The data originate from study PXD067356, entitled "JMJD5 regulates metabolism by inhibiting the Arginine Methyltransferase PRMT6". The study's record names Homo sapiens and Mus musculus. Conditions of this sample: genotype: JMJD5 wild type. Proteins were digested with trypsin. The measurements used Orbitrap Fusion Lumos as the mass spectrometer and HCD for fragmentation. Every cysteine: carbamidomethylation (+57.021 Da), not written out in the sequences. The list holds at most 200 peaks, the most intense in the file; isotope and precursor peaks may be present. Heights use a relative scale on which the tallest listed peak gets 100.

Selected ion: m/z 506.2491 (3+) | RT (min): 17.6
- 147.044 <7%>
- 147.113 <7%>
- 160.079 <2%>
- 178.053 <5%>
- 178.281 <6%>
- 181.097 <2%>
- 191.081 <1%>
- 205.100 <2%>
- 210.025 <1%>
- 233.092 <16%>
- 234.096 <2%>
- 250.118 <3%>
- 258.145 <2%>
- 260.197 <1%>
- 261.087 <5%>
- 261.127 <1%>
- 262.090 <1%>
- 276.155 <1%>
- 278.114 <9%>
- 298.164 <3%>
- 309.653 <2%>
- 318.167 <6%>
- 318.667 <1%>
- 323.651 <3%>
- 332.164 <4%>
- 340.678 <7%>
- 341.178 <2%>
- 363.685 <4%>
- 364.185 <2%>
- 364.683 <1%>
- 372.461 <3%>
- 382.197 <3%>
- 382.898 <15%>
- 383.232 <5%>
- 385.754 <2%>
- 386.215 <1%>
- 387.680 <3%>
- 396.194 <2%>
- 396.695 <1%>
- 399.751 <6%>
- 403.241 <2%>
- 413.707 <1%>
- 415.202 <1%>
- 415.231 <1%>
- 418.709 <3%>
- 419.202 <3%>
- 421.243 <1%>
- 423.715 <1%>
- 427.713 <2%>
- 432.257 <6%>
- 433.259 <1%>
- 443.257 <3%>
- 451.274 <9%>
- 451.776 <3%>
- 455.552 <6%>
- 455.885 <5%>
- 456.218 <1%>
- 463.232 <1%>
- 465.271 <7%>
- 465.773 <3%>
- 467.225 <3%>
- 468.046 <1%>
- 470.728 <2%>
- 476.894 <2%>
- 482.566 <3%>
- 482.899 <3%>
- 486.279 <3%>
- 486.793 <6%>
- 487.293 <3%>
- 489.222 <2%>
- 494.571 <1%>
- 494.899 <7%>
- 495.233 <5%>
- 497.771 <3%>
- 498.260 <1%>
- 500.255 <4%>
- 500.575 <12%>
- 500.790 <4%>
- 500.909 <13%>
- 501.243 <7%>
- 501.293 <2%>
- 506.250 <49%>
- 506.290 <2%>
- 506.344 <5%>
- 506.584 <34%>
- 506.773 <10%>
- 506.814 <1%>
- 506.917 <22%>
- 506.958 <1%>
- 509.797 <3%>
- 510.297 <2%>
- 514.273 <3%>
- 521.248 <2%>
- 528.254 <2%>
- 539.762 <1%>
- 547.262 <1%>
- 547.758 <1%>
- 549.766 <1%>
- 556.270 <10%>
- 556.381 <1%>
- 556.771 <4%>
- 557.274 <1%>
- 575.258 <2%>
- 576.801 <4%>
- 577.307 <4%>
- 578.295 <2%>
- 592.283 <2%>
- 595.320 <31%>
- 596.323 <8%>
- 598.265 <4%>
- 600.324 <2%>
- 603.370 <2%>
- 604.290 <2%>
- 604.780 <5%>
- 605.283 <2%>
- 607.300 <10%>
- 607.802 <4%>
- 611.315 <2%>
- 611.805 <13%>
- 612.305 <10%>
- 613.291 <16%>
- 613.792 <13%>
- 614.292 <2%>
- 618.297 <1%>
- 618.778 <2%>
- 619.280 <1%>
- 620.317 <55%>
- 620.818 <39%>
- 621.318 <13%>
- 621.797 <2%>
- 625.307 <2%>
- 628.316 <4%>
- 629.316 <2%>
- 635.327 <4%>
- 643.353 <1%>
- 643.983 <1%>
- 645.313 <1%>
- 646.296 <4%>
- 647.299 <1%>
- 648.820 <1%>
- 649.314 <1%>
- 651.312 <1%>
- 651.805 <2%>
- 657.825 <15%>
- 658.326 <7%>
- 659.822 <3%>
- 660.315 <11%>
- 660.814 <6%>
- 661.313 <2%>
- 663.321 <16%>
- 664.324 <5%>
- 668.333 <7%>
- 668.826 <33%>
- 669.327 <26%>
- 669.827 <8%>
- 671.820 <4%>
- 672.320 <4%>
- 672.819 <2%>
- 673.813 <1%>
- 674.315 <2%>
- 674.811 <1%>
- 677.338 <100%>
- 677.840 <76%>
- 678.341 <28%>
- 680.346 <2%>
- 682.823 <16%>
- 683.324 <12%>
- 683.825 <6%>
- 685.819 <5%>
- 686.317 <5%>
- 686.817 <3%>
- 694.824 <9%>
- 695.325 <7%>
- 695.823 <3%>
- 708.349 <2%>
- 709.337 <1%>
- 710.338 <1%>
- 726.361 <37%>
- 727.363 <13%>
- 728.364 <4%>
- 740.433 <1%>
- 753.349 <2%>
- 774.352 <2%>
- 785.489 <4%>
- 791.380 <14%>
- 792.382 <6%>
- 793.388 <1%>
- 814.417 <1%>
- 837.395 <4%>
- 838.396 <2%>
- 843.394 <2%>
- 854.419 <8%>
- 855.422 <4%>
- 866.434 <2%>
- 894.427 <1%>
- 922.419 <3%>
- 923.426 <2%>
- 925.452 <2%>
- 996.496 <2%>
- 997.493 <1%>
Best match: YNSRAAQMYREK [near certain]
Theoretical neutral mass: 1515.7252 Da
Cleavages seen: 11 of 11
Species: Homo sapiens
Precursor neutral mass: 1515.725 Da
Order not shown by the fragments: none
Labelled peaks: y1 = 147.113, a2 = 250.118, y2-H2O = 258.145, b2-NH3 = 261.087, b4 2+ = 261.127, b2-NH3 iso1 = 262.090, y2 = 276.155, b2 = 278.114, y4 2+ = 298.164, b6-NH3 2+ = 323.651, b6 2+ = 332.164, y5 2+ = 363.685, y5 2+ iso1 = 364.185, y5 2+ iso2 = 364.683, int(SRAA) = 386.215, b7-NH3 2+ = 387.680, b7 2+ = 396.194, b7 2+ iso1 = 396.695, y3-NH3 = 415.231, y6-H2O 2+ = 418.709, y6-NH3 2+ = 419.202, y6 2+ = 427.713, y3 = 432.257, y3 iso1 = 433.259, y7 2+ = 463.232, parent-NH3 3+ = 500.575, parent-NH3 3+ iso1 = 500.909, parent-NH3 3+ iso2 = 501.243, parent 3+ = 506.250, parent 3+ iso1 = 506.584, parent 3+ iso2 = 506.917, b4 = 521.248, b5-NH3 = 575.258, y9 2+ = 576.801, y4-H2O = 577.307, y4-NH3 = 578.295, b5 = 592.283, y4 = 595.320, y4 iso1 = 596.323, y10-H2O 2+ = 611.315, y10-NH3 2+ = 611.805, y10-NH3 2+ iso1 = 612.305, y10 2+ = 620.317, y10 2+ iso1 = 620.818, y10 2+ iso2 = 621.318, a6 = 635.327, b6-H2O = 645.313, b6-NH3 = 646.296, b6-NH3 iso1 = 647.299, b6 = 663.321, b6 iso1 = 664.324, y11-H2O 2+ = 668.333, y11-NH3 2+ = 668.826, y11-NH3 2+ iso1 = 669.327, y11-NH3 2+ iso2 = 669.827, y11 2+ = 677.338, y11 2+ iso1 = 677.840, y11 2+ iso2 = 678.341, b11 2+ = 685.819, b11 2+ iso1 = 686.317, b11 2+ iso2 = 686.817, y5-H2O = 708.349, y5-NH3 = 709.337, y5-NH3 iso1 = 710.338, y5 = 726.361, y5 iso1 = 727.363, y5 iso2 = 728.364, b7-NH3 = 774.352, b7 = 791.380, b7 iso1 = 792.382, b7 iso2 = 793.388, y6-NH3 = 837.395, y6-NH3 iso1 = 838.396, y6 = 854.419, y6 iso1 = 855.422, a8 = 894.427, b8 = 922.419, b8 iso1 = 923.426, y7 = 925.452, y8 = 996.496, y8 iso1 = 997.493